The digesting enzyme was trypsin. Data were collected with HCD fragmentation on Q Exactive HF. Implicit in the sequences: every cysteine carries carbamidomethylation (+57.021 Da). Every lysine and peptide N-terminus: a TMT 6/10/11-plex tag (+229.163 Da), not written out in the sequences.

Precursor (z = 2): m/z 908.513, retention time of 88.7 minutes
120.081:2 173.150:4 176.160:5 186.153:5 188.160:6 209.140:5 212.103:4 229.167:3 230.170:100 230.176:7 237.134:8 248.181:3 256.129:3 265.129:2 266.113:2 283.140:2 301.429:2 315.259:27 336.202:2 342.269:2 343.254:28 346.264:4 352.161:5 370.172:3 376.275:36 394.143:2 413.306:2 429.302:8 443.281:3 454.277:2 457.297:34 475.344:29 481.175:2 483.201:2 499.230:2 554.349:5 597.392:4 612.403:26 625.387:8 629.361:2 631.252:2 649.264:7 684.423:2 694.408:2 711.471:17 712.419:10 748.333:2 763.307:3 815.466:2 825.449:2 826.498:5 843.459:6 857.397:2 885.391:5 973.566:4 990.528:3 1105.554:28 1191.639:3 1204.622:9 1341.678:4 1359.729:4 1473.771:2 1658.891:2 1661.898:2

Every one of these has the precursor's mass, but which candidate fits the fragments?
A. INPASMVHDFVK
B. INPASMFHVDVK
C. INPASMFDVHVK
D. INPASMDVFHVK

Answer C: INPASMFDVHVK. Compare the matched b and y ions: 13 for A, 15 for B, 19 for C and 15 for D.

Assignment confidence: 99%
Peak identities: cleaved tag = 230.17, y1 = 376.28, b2 = 457.30, y2 = 475.34, b8 = 1105.55, b1 = 343.25, a1 = 315.26, y3 = 612.40, y4 = 711.47, b5 = 712.42, b9 = 1204.62, b4 = 625.39, internal VH = 237.13, a2 = 429.30, internal PASMFD = 649.26, b6 = 843.46, y5 = 826.50, internal VH-CO = 209.14, b3 = 554.35, internal DVH = 352.16, a4 = 597.39, y10 = 1359.73, b10 = 1341.68, internal NP = 212.10, y6 = 973.57, internal PAS = 256.13, y8 = 1191.64, b7 = 990.53, internal NPAS = 370.17, a5 = 684.42, y11 = 1473.77, internal VHV = 336.20, b6-H2O = 825.45, internal MFD = 394.14, internal NPA = 283.14, internal SMFD = 481.18, b5-H2O = 694.41, a6 = 815.47, imm(F) = 120.08, internal FDVH = 499.23